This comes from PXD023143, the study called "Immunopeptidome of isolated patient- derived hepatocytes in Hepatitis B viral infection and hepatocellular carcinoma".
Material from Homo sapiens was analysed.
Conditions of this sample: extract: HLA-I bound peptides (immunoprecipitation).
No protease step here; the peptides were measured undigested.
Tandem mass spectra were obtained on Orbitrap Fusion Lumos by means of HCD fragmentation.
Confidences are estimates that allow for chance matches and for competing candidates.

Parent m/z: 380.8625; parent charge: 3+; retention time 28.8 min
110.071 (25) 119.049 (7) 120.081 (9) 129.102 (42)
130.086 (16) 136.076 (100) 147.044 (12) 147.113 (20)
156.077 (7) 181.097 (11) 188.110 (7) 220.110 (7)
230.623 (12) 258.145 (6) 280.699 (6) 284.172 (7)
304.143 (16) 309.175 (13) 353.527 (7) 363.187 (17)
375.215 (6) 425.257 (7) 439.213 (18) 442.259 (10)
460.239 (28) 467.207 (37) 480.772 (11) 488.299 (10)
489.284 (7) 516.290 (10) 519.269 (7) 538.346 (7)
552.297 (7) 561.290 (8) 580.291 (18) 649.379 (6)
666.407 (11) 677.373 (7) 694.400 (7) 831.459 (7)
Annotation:
  147.11 y1
  363.19 y3
  460.24 y4
  230.62 y4++
  561.29 y5
  304.14 b2
  467.21 b3
  580.29 b4
  129.10 y1-H2O
  130.09 y1-NH3
  258.15 y2-H2O
  516.29 b4-CH4SO
  439.21 a3
  552.30 a4
  136.08 imm. Y
First choice: RM(+15.99)YLTPSEK, firm, 99%
Modified residues: oxidation on M2; Precursor error: +1.0 ppm; Backbone bonds with an ion: 6 of 8; Taxon: Homo sapiens; Observed mass: 1139.566 Da; Stretches of unproven order: R1-M2, S7-E8